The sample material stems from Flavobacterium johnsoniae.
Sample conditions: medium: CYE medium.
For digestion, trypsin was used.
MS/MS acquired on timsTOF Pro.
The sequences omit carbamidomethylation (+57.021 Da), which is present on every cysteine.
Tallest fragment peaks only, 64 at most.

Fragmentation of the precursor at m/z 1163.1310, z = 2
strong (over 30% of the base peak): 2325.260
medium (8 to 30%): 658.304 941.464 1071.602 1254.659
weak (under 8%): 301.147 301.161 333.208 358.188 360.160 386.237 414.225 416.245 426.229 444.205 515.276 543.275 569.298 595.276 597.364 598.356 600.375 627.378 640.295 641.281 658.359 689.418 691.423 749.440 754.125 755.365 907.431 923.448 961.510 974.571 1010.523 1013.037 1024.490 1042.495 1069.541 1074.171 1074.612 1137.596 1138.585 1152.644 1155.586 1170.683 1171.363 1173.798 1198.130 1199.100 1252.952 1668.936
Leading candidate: SVNLEDPSVTLVPADVLATAVSK [0.99]
Modifications: none
Chemical formula: C102H173N25O36
Theoretical neutral mass: 2324.2475 Da
Mass error: -0.0 ppm
Share of listed intensity explained: 77%
Species: Flavobacterium johnsoniae
Order not fixed by the main ion series: S1-N3, L4-E5, S8-V9, A14-V16, L17-A20, V21-K23
Explained peaks: {"301.147": "b3", "333.208": "y3", "386.237": "y4-H2O", "543.275": "b5", "640.295": "b6-H2O", "641.281": "b6-NH3", "658.304": "b6", "689.418": "y7", "755.365": "b7", "923.448": "b9-H2O", "941.464": "b9", "974.571": "y10", "1024.490": "b10-H2O", "1042.495": "b10", "1071.602": "y11", "1137.596": "b11-H2O", "1152.644": "y12-H2O", "1155.586": "b11", "1170.683": "y12", "1254.659": "b12", "2325.260": "parent"}